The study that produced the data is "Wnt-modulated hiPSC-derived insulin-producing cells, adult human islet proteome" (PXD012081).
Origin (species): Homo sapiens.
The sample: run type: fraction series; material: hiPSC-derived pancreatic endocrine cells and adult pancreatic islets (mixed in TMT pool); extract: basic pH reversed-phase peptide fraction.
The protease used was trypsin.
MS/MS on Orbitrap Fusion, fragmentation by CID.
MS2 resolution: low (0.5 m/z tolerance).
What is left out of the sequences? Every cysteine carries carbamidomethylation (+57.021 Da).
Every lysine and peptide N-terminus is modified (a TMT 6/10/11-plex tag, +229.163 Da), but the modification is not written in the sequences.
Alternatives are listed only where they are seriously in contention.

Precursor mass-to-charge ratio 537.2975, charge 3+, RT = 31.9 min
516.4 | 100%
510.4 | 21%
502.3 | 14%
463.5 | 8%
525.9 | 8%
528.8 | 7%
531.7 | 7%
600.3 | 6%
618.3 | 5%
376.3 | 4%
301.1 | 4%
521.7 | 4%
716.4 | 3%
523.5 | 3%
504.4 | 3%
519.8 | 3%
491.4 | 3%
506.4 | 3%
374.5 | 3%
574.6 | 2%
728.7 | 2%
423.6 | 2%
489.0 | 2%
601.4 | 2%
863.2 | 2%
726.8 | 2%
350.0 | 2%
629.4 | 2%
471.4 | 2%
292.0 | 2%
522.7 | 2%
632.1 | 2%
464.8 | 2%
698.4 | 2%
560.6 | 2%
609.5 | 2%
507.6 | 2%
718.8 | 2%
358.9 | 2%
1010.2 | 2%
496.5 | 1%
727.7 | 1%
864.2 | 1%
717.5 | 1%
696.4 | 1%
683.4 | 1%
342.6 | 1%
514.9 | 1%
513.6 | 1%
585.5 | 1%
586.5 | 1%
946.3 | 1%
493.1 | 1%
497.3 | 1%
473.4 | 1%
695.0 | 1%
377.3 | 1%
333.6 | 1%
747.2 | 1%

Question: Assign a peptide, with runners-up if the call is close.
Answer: TALNSFM(ox)HSK
Posterior probability: 98%
Could also be: nothing close

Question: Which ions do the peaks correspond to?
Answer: 376.3: y1; 463.5: y2; 600.3: y3; 491.4: y6 2+; 716.4: b5; 574.6: b8 2+; 377.3: y1 iso1; 717.5: b5 iso1

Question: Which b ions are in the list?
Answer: b5 and b8.

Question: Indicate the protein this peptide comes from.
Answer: Ribosome quality control complex subunit NEMF (NEMF, O60524), residues 1028 to 1037.

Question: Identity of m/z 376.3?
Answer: The ion y1 accounts for m/z 376.3: the last residue (K), charge 1+.